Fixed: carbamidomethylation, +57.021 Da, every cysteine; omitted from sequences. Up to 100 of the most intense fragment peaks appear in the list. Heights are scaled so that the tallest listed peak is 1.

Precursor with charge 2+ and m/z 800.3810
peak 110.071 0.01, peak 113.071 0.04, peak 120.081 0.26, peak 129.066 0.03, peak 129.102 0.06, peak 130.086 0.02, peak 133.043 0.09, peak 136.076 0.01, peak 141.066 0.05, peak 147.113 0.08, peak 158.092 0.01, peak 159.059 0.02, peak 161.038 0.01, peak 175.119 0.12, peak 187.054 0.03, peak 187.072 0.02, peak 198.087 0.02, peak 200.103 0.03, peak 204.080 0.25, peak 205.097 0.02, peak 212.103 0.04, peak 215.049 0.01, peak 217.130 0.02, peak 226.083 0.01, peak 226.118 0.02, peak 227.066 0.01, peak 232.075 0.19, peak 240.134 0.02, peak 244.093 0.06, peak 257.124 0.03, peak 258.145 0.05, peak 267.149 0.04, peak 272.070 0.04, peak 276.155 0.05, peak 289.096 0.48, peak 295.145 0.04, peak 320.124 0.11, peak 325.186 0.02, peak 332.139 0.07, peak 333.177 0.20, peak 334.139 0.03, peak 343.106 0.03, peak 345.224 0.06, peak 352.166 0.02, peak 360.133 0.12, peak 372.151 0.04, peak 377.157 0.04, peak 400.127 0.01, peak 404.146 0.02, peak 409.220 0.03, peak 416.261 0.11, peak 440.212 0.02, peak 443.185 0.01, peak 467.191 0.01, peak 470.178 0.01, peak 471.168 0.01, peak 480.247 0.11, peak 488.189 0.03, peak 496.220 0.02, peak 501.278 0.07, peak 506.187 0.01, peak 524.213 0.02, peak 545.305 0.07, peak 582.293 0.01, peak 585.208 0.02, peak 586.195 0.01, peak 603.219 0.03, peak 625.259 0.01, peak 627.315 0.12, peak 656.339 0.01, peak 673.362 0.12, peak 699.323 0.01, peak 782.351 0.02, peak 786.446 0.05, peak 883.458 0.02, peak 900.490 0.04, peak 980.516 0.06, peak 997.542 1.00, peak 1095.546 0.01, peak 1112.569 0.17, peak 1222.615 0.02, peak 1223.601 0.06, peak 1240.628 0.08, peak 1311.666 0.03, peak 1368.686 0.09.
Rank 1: CAGAQDPNIQEAGIR [0.99]
Modified residues: only the fixed ones
Elemental formula: C64H106N22O24S
Cleavages seen: 12 of 14
Precursor neutral mass: 1598.747 Da
Termini: one end was not made by the enzyme
Order taken from the database: C1-A2, G13-I14
Identified fragments: 175.119 is y1, 345.224 is y3, 416.261 is y4, 545.305 is y5, 673.362 is y6, 786.446 is y7, 900.490 is y8, 997.542 is y9, 1112.569 is y10, 1240.628 is y11, 1311.666 is y12, 656.339 is y12++, 1368.686 is y13, 232.075 is b2, 289.096 is b3, 360.133 is b4, 488.189 is b5, 603.219 is b6, 158.092 is y1-NH3, 883.458 is y8-NH3, 980.516 is y9-NH3, 1095.546 is y10-NH3, 1222.615 is y11-H2O, 1223.601 is y11-NH3, 470.178 is b5-H2O, 471.168 is b5-NH3, 585.208 is b6-H2O, 586.195 is b6-NH3, 133.043 is a1, 204.080 is a2, 332.139 is a4, 129.066 is int(AG), 200.103 is int(AQ), 212.103 is int(PN), 244.093 is int(QD), 257.124 is int(GAQ), 325.186 is int(PNI), 372.151 is int(GAQD), 440.212 is int(DPNI)

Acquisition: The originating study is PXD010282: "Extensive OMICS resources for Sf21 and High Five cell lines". Species in the dataset: Spodoptera frugiperda and Trichoplusia ni. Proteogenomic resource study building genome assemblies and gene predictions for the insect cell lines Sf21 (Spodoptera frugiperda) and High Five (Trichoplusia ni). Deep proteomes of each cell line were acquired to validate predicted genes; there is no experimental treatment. The sample: strain: Sf21; material: cells; extract: tryptic peptides, high pH reversed-phase prefractionated; method: MaxQuant Andromeda peak list, HCD FTMS. The digestion used trypsin. Where isotope peaks gave a fragment's charge, it was converted to its singly charged m/z.